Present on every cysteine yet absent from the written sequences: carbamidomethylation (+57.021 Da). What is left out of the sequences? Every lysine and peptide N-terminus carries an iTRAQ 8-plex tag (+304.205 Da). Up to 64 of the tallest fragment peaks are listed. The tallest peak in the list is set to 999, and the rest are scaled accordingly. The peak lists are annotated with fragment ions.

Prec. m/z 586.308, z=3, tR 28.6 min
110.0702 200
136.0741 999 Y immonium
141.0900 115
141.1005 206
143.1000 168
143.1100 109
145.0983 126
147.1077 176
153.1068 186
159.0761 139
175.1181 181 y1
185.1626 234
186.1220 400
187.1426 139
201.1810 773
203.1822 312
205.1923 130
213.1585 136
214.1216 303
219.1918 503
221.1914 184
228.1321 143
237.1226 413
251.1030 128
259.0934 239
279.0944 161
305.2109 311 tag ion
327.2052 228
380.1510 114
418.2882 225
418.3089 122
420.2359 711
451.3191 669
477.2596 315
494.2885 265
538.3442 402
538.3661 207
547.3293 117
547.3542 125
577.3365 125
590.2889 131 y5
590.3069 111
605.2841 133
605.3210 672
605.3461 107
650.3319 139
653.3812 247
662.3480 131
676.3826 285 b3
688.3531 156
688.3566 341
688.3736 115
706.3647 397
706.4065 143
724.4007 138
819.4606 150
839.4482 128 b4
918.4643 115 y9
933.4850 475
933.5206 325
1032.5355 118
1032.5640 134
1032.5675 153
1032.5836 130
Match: LEEYGSAIQDATR, 90%
Molecular formula: C68[13C]7H121N20[15N]O27
Calculated monoisotopic mass: 1755.8946 Da
Cleavages seen: 4 of 12
Order not shown by the fragments: L1-E3, G5-I8, Q9-T12

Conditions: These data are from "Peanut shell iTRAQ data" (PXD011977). Sampled organism(s): Arachis hypogaea. Experimental condition: run type: fraction series; material: shell; extract: high-pH reversed-phase peptide fraction; itraq channels: mixed treatment conditions. Protein digestion was performed with trypsin. Instrument = TripleTOF 5600.